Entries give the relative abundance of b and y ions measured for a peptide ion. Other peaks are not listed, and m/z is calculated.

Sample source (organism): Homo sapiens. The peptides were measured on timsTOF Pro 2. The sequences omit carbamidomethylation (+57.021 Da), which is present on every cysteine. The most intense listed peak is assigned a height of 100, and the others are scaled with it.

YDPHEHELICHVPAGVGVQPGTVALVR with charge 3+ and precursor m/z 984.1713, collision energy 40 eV
626.8723(65) = y13^2+
642.2518(24) = b5
647.7797(64) = b10^2+
710.9172(69) = y15^2+
716.3091(39) = b11^2+
765.8433(67) = b12^2+
812.4988(41) = y8
927.9332(12) = b16^2+
940.5574(25) = y9
1070.0074(100) = b19^2+
1086.6016(39) = y21^2+
1096.6473(8) = y11
1420.8270(21) = y15

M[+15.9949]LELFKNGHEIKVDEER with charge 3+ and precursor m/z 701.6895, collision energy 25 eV
261.1267(64) = b2
390.1693(18) = b3
475.2442(35) = b8^2+
503.2534(23) = b4
650.3218(16) = b5
663.3259(35) = y11^2+
727.3734(100) = y12^2+
728.8845(28) = b12^2+
800.9075(46) = y13^2+
857.4496(35) = y14^2+
921.9709(54) = y15^2+
949.4811(21) = b8

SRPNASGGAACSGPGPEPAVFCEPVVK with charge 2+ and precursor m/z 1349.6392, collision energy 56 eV
442.3024(84) = y4
526.2732(11) = b5
869.4224(86) = b10
1048.5496(77) = y9
1173.5066(100) = b13

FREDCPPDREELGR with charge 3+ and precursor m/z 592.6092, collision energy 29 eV
403.1685(58) = b6^2+
534.7753(100) = y9^2+
548.2463(80) = b4
603.3097(77) = y5
614.7906(58) = y10^2+
708.2770(53) = b5
736.8254(67) = y12^2+
759.4108(55) = y6
772.8436(61) = b12^2+
1017.4095(26) = b8